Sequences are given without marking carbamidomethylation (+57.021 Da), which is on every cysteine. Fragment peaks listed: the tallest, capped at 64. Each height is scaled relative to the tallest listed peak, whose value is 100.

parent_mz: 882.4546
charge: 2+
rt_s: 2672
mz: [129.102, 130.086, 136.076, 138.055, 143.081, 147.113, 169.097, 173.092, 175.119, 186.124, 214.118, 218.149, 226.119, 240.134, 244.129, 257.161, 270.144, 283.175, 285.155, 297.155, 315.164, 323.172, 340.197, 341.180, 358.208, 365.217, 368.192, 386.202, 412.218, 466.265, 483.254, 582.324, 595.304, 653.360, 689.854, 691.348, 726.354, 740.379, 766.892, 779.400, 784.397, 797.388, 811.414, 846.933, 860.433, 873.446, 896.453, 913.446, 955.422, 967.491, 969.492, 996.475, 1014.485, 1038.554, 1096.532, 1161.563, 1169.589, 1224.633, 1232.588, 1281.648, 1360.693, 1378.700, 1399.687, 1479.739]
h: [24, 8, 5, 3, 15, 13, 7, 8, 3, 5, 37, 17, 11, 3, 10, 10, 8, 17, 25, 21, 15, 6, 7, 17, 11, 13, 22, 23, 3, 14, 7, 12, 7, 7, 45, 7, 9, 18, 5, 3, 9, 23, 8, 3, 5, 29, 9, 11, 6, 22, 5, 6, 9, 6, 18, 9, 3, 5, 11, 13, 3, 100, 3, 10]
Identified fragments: 1378.700 is y13; 689.854 is y13²⁺; 214.118 is b3; 873.446 is prec-H2O²⁺; 285.155 is b4; 129.102 is y1-H2O; 386.202 is b5; 797.388 is y7; 368.192 is b5-H2O; 967.491 is y9; 297.155 is internal GKE-H2O; 1096.532 is y10; 740.379 is y14²⁺; 218.149 is y2; 341.180 is internal AATP; 283.175 is internal PGK; 315.164 is internal GKE; 143.081 is b2; 466.265 is y4; 147.113 is y1; 365.217 is y3; 1281.648 is y12; 582.324 is internal PGKEAV; 226.119 is internal AAT-H2O; 358.208 is a5; 244.129 is internal AAT; 1479.739 is y14; 257.161 is a4; 896.453 is y8; 726.354 is y6; 130.086 is y1-NH3; 811.414 is y16²⁺; 173.092 is internal AT; 270.144 is internal ATP; 483.254 is b6; 595.304 is y5; 691.348 is b15-H2O²⁺; 1038.554 is b12; 766.892 is y15-H2O²⁺; 1224.633 is y11; 186.124 is a3; 412.218 is internal PGKE; 846.933 is y17²⁺; 1169.589 is b13; 1399.687 is b15; 779.400 is b9-H2O; 1360.693 is y13-H2O
Proposed sequence: AAAATPGKEAVAMETFAK
ID confidence: 99%
Modifications: none
Theoretical neutral mass: 1762.8924 Da
Precursor error: +1.3 ppm
Matched intensity: 86%
Backbone bonds with an ion: 17 of 17
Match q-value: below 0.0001
Protein match: T-complex protein 1 subunit beta (A0A7M7LNN9)
Position in protein: 423-440
Residues the ladder does not order: none

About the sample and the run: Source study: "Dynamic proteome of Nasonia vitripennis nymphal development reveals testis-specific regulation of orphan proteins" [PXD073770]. Organism(s): Nasonia vitripennis. Proteins were subjected to digestion with trypsin. Recorded on Q Exactive HF.